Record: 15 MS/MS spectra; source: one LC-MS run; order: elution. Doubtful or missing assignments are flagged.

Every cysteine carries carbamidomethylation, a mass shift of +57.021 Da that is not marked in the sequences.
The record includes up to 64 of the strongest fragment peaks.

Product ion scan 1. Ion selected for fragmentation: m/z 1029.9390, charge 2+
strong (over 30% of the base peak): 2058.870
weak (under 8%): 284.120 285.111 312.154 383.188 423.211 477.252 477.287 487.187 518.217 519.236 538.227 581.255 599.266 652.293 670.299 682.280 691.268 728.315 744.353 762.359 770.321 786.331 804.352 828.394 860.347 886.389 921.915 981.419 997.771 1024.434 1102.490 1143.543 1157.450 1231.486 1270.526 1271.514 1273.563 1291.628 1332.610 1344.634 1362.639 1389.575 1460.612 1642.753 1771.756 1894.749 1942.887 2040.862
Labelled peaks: int. PDV 312.154; b6-H2O 581.255; b6 599.266; b7-H2O 652.293; b7 670.299; y8-H3PO4 762.359; y8 860.347; y17++ 886.389; y18++ 921.915; y11 1231.486; y14-H3PO4 1362.639; y13 1389.575; y14 1460.612; y17 1771.756; b19-H2O 1894.749; precursor 2058.870
Best hit: SEAPDVAGTEELSSES[Phospho]GSVK
How sure: unlikely, 25%
Next best: SEAPDVAGTEELS[Phospho]SESGSVK (unlikely, 20%); SEAPDVAGTEELSS[Phospho]ESGSVK (unlikely, 20%); SEAPDVAGTEELSSESGS[Phospho]VK (unlikely, 20%)

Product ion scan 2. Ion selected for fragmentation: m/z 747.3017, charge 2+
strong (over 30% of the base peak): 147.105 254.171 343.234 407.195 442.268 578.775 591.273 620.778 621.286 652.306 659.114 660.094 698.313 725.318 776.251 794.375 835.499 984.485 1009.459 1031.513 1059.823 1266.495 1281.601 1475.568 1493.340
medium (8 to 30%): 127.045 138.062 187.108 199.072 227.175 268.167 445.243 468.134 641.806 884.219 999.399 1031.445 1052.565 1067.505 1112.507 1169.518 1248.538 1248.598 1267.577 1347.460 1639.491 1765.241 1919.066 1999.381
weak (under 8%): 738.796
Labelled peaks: nothing assigned
Best hit: unassigned

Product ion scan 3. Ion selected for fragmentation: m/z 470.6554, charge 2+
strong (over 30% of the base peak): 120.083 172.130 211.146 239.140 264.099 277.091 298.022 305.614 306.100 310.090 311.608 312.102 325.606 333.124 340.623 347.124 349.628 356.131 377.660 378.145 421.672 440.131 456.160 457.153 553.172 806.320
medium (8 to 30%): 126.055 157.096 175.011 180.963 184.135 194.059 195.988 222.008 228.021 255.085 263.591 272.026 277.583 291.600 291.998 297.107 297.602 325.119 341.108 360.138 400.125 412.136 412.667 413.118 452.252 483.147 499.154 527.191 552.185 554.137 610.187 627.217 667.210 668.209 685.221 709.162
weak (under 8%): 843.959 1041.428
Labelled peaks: nothing assigned
Best hit: none found

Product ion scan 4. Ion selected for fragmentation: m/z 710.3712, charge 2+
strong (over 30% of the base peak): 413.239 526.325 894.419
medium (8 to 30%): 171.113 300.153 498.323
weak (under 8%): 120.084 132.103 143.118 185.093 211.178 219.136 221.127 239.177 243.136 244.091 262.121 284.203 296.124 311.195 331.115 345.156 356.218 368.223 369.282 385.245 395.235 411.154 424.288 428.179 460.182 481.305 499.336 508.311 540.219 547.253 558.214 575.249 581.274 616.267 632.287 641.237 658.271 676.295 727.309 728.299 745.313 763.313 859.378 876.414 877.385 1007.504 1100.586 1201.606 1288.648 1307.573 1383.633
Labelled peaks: nothing assigned
Best hit: none found

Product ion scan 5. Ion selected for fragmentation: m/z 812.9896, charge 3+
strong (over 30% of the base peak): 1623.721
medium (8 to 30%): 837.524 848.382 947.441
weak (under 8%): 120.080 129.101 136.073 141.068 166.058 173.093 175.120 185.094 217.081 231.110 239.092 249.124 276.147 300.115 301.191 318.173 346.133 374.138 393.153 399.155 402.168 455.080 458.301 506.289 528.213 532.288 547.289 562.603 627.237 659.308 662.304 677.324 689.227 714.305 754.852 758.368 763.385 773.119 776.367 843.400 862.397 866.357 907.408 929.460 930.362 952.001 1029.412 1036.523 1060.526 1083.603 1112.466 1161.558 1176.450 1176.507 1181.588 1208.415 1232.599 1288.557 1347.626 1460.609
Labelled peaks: nothing assigned
Best hit: no reliable match

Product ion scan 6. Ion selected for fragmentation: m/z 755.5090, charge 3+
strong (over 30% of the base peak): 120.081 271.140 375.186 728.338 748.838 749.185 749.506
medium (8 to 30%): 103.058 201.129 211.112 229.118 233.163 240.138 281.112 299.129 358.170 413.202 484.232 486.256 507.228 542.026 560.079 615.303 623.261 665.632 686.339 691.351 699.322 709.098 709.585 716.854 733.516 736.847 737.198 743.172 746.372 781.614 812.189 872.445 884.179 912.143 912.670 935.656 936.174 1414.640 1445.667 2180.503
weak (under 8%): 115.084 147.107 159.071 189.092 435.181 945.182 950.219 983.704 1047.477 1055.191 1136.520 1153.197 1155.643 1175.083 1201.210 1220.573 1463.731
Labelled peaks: nothing assigned
Best hit: none found

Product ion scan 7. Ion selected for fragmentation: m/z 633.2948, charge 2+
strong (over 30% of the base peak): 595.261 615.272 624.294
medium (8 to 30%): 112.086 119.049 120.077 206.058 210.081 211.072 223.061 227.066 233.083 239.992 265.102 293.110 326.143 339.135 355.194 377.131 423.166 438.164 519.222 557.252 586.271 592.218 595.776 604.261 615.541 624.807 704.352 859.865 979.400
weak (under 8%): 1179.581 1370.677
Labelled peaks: nothing assigned
Best hit: unknown

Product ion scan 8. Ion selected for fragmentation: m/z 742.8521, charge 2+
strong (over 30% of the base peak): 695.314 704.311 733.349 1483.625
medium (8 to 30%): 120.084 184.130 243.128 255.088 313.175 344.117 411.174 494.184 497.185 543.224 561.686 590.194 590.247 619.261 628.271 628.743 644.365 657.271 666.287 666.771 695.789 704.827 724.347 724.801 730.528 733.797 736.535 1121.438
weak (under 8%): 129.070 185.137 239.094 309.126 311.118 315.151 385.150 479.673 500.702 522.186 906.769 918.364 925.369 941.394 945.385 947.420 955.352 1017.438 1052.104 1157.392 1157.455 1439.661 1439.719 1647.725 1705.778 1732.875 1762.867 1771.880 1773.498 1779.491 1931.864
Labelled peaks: nothing assigned
Best hit: unassigned

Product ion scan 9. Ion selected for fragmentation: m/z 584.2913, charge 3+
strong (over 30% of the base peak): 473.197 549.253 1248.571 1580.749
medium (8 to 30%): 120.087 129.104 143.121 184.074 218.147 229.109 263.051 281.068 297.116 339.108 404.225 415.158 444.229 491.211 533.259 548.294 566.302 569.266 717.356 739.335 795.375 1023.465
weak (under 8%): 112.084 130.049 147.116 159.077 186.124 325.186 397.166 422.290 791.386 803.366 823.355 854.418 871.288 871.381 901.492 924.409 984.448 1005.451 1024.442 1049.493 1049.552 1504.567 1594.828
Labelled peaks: y1-H2O 129.104; y2 218.147; y5 533.259; y13++ 717.356; y8 924.409; y9-H2O 1005.451; y9 1023.465; y11 1248.571; y14 1580.749
Best hit: GIFGKPQVEDFEADAK
How sure: probable, 85%
Next best: another sequence or form (unlikely, 15%)

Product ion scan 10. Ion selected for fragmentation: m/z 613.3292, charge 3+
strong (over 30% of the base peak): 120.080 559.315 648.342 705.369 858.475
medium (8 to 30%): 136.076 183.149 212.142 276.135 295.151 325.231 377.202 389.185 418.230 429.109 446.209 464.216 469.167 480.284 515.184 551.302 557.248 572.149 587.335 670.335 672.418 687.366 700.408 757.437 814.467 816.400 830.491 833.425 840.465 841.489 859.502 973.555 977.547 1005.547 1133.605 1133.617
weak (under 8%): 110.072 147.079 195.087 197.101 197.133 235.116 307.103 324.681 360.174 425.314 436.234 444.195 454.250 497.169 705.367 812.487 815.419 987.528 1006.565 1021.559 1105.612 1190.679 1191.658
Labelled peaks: Imm-F 120.080; Imm-Y 136.076; b6 648.342; b7 705.367; b8-H2O 815.419; b8-NH3 816.400; b8 833.425; y8-H2O 987.528; y8 1005.547; y9 1133.605
Best hit: ASYRGLGQTPSLRFER
How sure: possible, 50%
Next best: another sequence or form (possible, 50%)

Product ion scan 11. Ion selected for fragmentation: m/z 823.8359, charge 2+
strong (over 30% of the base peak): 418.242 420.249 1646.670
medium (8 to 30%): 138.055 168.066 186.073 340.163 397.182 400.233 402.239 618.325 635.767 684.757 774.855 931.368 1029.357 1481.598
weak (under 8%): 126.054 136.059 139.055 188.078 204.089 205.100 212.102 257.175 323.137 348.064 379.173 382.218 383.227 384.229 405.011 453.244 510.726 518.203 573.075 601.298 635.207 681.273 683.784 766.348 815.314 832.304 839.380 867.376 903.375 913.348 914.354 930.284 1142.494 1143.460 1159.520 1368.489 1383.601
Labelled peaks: nothing assigned
Best hit: no peptide assigned

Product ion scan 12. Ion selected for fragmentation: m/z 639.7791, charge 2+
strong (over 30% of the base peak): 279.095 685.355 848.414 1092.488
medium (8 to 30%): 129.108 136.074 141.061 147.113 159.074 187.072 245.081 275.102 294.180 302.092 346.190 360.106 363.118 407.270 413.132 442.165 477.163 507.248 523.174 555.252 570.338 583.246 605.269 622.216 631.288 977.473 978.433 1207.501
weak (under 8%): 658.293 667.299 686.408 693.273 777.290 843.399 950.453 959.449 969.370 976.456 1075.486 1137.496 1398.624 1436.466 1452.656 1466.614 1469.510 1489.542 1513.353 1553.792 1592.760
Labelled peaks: Imm-Y 136.074; y1 147.113; a2 159.074; b2 187.072; int. YD 279.095; y2 294.180; int. DDE 360.106; y3 407.270; b4-H2O 413.132; int. YDY 442.165; y4 570.338; y5 685.355; y6 848.414; y7-H2O 959.449; y7 977.473; y8 1092.488; y9 1207.501
Best hit: ADDEYDYLFK
How sure: confident, 99%

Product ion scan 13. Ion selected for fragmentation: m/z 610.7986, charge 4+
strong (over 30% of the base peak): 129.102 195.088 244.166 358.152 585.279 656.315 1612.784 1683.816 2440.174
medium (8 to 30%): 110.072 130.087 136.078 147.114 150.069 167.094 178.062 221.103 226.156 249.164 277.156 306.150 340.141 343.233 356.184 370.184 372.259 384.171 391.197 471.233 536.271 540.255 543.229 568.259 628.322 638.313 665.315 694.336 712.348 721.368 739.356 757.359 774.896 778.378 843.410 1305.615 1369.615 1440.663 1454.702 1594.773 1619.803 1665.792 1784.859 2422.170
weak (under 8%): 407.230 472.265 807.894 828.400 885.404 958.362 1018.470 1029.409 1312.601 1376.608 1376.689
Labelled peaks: nothing assigned
Best hit: no peptide assigned

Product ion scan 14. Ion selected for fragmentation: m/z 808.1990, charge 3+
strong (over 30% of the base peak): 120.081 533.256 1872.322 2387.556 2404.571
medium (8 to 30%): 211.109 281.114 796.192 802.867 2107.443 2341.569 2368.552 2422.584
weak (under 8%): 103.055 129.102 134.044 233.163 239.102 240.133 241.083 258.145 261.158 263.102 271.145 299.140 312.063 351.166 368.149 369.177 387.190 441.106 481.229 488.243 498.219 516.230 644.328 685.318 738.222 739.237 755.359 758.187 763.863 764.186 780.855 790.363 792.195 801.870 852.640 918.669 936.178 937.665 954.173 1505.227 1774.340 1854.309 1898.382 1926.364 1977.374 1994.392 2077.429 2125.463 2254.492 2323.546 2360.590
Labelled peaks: nothing assigned
Best hit: unknown

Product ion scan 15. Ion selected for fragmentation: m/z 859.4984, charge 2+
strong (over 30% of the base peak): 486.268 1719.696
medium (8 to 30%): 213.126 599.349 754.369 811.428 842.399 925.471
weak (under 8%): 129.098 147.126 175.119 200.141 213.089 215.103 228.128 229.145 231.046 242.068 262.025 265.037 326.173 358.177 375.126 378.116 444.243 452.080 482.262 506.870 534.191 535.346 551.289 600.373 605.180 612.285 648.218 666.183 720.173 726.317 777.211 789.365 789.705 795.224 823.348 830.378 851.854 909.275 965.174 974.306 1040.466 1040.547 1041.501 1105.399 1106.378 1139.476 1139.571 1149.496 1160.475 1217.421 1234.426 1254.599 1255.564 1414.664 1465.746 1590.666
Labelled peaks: nothing assigned
Best hit: unidentified

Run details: Sample conditions: organism: Physcomitrella patens. Protease for the digest: trypsin. Measurements were performed with TripleTOF 5600 as the instrument.